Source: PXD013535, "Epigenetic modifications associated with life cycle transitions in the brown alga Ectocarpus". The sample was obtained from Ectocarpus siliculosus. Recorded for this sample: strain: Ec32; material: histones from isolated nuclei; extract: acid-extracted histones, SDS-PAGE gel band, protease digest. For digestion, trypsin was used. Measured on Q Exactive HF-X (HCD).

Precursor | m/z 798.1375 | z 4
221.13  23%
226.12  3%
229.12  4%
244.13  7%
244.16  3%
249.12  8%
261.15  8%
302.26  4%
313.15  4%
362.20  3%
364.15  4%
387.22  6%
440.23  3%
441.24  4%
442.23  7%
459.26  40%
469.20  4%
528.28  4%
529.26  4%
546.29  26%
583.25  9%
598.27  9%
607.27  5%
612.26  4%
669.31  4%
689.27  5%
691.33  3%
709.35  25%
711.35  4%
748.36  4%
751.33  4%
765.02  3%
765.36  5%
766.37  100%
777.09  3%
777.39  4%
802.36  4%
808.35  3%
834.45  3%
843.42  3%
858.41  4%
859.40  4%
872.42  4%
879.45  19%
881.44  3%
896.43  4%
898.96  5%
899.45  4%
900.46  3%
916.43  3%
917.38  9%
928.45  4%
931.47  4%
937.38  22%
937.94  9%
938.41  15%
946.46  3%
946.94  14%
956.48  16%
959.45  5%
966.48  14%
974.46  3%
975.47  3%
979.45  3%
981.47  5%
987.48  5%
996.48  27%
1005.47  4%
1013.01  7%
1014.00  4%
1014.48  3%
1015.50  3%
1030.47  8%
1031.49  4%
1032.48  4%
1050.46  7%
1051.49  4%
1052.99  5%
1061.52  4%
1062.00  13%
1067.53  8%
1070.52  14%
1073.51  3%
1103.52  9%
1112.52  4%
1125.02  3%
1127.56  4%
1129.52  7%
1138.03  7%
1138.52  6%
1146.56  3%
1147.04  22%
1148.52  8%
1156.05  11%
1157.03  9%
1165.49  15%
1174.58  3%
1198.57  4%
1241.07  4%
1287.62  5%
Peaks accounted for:
261.15: y2
362.20: y3
459.26: y4
546.29: y5
709.35: y6
766.37: y7
879.45: y8
440.23: y8^2
966.48: y9
1067.53: y10
1198.57: y11
834.45: y15^2
898.96: y16^2
956.48: y17^2
1013.01: y18^2
1070.52: y19^2
249.12: b2
364.15: b3
607.27: b5
751.33: b7
808.35: b8
937.38: b9
469.20: b9^2
1050.46: b10
1165.49: b11
583.25: b11^2
896.43: b16^2
946.94: b17^2
996.48: b18^2
1062.00: b19^2
1112.52: b20^2
1156.05: b21^2
1241.07: b23^2
244.13: y2-NH3
441.24: y4-H2O
442.23: y4-NH3
528.28: y5-H2O
529.26: y5-NH3
691.33: y6-H2O
748.36: y7-H2O
1061.52: y19-H2O^2
1032.48: b10-H2O
937.94: b17-H2O^2
987.48: b18-H2O^2
1052.99: b19-H2O^2
1103.52: b20-H2O^2
1147.04: b21-H2O^2
221.13: a2
229.12: int(ID)
313.15: int(PTN)
Best match: TFDKDGSGEIDLDELRTVMTSLGYSPTNK
Chance of being right: 0.99
Elemental formula: C136H217N35O51S | Calculated monoisotopic mass: 3188.5183 Da | Mass error: +0.8 ppm | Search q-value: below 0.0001 | From protein: Calmodulin (Esi_0019_0013, D8LH46) | Location: 26-54 | Residues the ladder does not order: T1-F2, K4-D5, G6-S7, L15-R16, N28-K29